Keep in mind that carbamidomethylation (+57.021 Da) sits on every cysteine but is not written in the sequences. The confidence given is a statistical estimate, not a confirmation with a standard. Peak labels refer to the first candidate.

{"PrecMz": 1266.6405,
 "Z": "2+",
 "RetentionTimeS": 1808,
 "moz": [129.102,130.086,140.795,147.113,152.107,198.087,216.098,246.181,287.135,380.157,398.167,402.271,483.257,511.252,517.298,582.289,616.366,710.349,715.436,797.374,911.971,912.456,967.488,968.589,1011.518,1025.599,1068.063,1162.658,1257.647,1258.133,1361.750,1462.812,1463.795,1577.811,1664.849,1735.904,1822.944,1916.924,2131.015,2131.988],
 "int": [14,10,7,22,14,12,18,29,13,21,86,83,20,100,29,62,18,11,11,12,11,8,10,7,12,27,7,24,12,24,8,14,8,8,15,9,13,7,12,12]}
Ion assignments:
- 147.11: y1
- 246.18: y2
- 402.27: y4
- 517.30: y5
- 616.37: y6
- 715.44: y7
- 968.59: y9
- 1025.60: y10
- 1162.66: y11
- 1361.75: y13
- 1462.81: y14
- 1577.81: y15
- 1664.85: y16
- 1735.90: y17
- 1822.94: y18
- 911.97: y18++
- 1011.52: y20++
- 1068.06: y21++
- 398.17: b4
- 511.25: b5
- 582.29: b6
- 710.35: b7
- 797.37: b8
- 1916.92: b19
- 2131.02: b21
- 129.10: y1-H2O
- 130.09: y1-NH3
- 967.49: y19-NH3++
- 380.16: b4-H2O
- 483.26: a5
- 1257.65: p-H2O++
- 1258.13: p-NH3++
- 198.09: int. SQ-H2O
- 216.10: int. SQ
- 287.14: int. ASQ
Likeliest peptide: [-17.0265]-QASQLAQSASDTAQHGGK[+68.0262]VVDGVVK
How sure: 99%
Elemental formula: C107H174N32O39; Mass error: +1.9 ppm; Cleavages seen: 18 of 24; From protein: Methyl-accepting chemotaxis protein II (tar, P07017); Observed mass: 2531.266 Da; Order taken from the database: Q1-Q4, A13-Q14, G17-K18, G22-V23

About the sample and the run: Organism of origin: Escherichia coli. The study asks whether lysine crotonylation occurs in Escherichia coli and how the crotonyltransferase YjgM affects polymyxin resistance through crotonylation of PmrA. Crotonylated peptides were enriched from whole-cell protein digests and analysed by LC-MS/MS. Only one wild-type run is deposited here. The sample: material: whole-cell protein; genotype: wild type; extract: crotonyl-lysine peptide enrichment. Enzyme: trypsin. The instrument was Q Exactive, and the fragmentation method was HCD.